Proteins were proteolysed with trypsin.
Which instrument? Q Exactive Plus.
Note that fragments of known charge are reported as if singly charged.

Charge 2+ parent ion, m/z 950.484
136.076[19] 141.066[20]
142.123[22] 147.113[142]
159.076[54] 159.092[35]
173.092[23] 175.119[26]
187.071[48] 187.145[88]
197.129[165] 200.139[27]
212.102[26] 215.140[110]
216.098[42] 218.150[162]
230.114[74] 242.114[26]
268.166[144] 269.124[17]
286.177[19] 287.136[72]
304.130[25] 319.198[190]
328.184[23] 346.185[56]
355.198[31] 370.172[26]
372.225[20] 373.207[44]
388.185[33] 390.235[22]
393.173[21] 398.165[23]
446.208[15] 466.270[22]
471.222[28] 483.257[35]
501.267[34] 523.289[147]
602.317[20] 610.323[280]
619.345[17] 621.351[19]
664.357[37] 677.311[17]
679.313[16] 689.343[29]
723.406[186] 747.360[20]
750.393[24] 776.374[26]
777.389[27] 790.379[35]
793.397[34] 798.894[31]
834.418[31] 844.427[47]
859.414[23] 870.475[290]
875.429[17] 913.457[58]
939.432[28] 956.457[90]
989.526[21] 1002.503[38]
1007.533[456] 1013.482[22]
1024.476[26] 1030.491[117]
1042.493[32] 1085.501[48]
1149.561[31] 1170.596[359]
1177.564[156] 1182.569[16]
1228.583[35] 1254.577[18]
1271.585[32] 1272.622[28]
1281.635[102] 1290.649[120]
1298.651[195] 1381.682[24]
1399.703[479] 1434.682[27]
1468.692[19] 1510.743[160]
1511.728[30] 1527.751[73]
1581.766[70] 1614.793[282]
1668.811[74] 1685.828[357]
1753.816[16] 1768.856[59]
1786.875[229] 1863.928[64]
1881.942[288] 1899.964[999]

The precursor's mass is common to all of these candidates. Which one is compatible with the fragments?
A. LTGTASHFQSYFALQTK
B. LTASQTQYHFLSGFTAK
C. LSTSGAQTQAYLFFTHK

The answer is B, LTASQTQYHFLSGFTAK.

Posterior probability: 0.99
Fragment assignments: [(1899.964, "prec"), (1399.703, "y12"), (1007.533, "y9"), (1170.596, "y10"), (1685.828, "y15"), (870.475, "y8"), (1614.793, "y14"), (610.323, "y6"), (1786.875, "y16"), (1298.651, "y11"), (319.198, "y3"), (723.406, "y7"), (197.129, "b2-H2O"), (218.150, "y2"), (1510.743, "y13-NH3"), (1177.564, "b10"), (523.289, "y5"), (268.166, "b3-H2O"), (147.113, "y1"), (1290.649, "b11"), (1030.491, "b9"), (215.140, "b2"), (1281.635, "y11-NH3"), (187.145, "a2"), (1668.811, "y15-NH3"), (230.114, "int(QT)"), (1527.751, "y13"), (287.136, "int(ASQ)"), (1581.766, "b14"), (1768.856, "y16-H2O"), (159.076, "int(AS)"), (373.207, "b4"), (216.098, "int(SQ)"), (1002.503, "a9"), (483.257, "b5-H2O"), (501.267, "b5"), (388.185, "int(TASQ)"), (1149.561, "a10"), (834.418, "y15-H2O++"), (355.198, "b4-H2O"), (798.894, "y14-H2O++"), (1511.728, "y13-NH3 isotope"), (689.343, "b12++"), (1272.622, "b11-H2O"), (200.139, "y2-H2O"), (212.102, "int(QT-H2O)"), (1381.682, "y12-H2O"), (173.092, "int(TA)"), (466.270, "y4"), (1013.482, "b9-NH3"), (393.173, "int(TQY)"), (989.526, "y9-H2O"), (141.066, "int(AS-H2O)"), (602.317, "b6"), (286.177, "b3"), (136.076, "imm. Y"), (269.124, "int(ASQ-H2O)"), (875.429, "b8-H2O")]